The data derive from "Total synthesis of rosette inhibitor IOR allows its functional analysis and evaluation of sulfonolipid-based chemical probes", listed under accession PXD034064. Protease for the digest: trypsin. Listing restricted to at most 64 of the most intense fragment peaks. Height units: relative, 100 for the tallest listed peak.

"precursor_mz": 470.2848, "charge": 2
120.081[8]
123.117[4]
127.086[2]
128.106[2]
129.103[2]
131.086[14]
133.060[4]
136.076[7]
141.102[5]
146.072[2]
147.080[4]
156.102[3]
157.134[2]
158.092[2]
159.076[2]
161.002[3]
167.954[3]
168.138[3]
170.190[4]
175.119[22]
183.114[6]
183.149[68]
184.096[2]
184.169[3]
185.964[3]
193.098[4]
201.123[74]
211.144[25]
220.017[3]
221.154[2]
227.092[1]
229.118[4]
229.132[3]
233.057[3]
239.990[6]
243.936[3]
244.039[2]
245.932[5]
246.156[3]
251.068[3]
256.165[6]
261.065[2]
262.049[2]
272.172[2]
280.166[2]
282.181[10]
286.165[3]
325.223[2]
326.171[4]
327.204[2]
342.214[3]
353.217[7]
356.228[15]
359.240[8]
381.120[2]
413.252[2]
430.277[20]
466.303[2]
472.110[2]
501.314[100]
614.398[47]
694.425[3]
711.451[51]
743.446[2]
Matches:
1) DLPLAAIAR | 99%
PTMs: none; Chemical formula: C42H74N12O12; Calculated mass: 938.5549 Da; Bonds covered: 7 of 8; Observed mass: 938.555 Da
Fragment annotation:
120.081[8] (unknown)
123.117[4] (unknown)
127.086[2] (unknown)
128.106[2] (unknown)
129.103[2] (unknown)
131.086[14] (unknown)
133.060[4] (unknown)
136.076[7] (unknown)
141.102[5] (unknown)
146.072[2] (unknown)
147.080[4] (unknown)
156.102[3] (unknown)
157.134[2] (unknown)
158.092[2] (y1-NH3)
159.076[2] (unknown)
161.002[3] (unknown)
167.954[3] (unknown)
168.138[3] (unknown)
170.190[4] (unknown)
175.119[22] (y1)
183.114[6] (unknown)
183.149[68] (int. LP-CO)
184.096[2] (unknown)
184.169[3] (unknown)
185.964[3] (unknown)
193.098[4] (unknown)
201.123[74] (a2)
211.144[25] (int. LP)
220.017[3] (unknown)
221.154[2] (unknown)
227.092[1] (unknown)
229.118[4] (b2)
229.132[3] (y2-NH3)
233.057[3] (unknown)
239.990[6] (unknown)
243.936[3] (unknown)
244.039[2] (unknown)
245.932[5] (unknown)
246.156[3] (y2)
251.068[3] (unknown)
256.165[6] (int. LAA)
261.065[2] (unknown)
262.049[2] (unknown)
272.172[2] (unknown)
280.166[2] (unknown)
282.181[10] (int. PLA)
286.165[3] (unknown)
325.223[2] (unknown)
326.171[4] (b3)
327.204[2] (int. AAIA)
342.214[3] (y3-NH3)
353.217[7] (int. PLAA)
356.228[15] (y7^2)
359.240[8] (y3)
381.120[2] (unknown)
413.252[2] (y4-NH3)
430.277[20] (y4)
466.303[2] (int. PLAAI)
472.110[2] (unknown)
501.314[100] (y5)
614.398[47] (y6)
694.425[3] (unknown)
711.451[51] (y7)
743.446[2] (unknown)